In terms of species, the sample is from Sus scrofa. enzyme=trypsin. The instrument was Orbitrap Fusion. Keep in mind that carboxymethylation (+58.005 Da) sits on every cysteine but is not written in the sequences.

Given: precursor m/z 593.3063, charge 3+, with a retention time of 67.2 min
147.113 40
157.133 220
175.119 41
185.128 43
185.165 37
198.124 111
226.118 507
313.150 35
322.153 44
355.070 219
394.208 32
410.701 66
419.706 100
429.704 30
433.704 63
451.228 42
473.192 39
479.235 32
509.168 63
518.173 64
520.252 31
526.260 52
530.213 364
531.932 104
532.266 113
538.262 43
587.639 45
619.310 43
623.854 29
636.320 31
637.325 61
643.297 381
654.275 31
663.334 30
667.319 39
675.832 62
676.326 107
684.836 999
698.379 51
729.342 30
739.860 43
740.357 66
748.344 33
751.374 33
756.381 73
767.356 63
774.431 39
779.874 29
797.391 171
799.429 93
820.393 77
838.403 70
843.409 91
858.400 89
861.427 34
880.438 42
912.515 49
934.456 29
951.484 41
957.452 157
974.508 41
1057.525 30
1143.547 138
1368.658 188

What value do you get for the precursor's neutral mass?
Applying (m/z − 1.00728) × 3 yields 1776.897 Da.

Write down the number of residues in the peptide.
It has 16 residues.

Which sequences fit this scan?
ALPQPQSVNSLLGCHR
Chance of being right: 99%
Not ruled out: none

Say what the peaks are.
157.133: a2
175.119: y1
185.128: b2
198.124: internal-PQ-CO
226.118: internal-PQ
313.150: internal-PQS
322.153: y5 2+
451.228: internal-PQPQ
473.192: y3
479.235: y8 2+
520.252: y9-NH3 2+
526.260: internal-PQSVN
530.213: y4
531.932: y14 3+
532.266: y14 3+ iso1
538.262: internal-PQPQS
637.325: internal-PQPQSV
643.297: y5
675.832: y12-H2O 2+
676.326: y12-NH3 2+
684.836: y12 2+
739.860: y13-H2O 2+
740.357: y13-NH3 2+
756.381: y6
797.391: y14 2+
843.409: y7
957.452: y8
1143.547: y10
1368.658: y12